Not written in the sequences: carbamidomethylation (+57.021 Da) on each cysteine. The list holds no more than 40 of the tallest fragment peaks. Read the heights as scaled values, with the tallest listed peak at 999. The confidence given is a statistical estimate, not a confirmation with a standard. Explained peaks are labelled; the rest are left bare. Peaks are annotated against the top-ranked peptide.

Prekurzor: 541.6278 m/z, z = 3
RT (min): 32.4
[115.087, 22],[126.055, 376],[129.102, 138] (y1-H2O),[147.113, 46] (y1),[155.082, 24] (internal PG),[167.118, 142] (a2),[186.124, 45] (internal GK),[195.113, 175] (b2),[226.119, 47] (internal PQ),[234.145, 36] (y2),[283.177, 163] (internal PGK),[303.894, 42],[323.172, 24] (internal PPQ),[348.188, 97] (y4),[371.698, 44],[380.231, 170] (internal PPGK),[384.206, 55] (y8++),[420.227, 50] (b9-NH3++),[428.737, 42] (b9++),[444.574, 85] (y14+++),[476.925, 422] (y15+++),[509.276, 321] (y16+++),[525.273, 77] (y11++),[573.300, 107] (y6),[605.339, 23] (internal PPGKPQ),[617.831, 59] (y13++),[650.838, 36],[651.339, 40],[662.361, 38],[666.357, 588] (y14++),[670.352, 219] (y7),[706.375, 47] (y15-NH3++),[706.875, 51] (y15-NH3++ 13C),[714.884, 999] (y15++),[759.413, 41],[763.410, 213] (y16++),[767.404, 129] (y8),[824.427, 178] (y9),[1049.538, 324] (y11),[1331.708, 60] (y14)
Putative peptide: PPPPGKPQGPPPQGGSK (very strong, 99%)
Modifications: none | From protein: Basic salivary proline-rich protein 2 (PRB2, P02812) | Measured neutral mass: 1621.862 Da

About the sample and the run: organism=Homo sapiens. Conditions of this sample: material: stimulated saliva; extract: LysC and trypsin digest; method: nano-LC C18 reversed phase, Q Exactive HF, top12 DDA HCD. The experiment used HCD for fragmentation.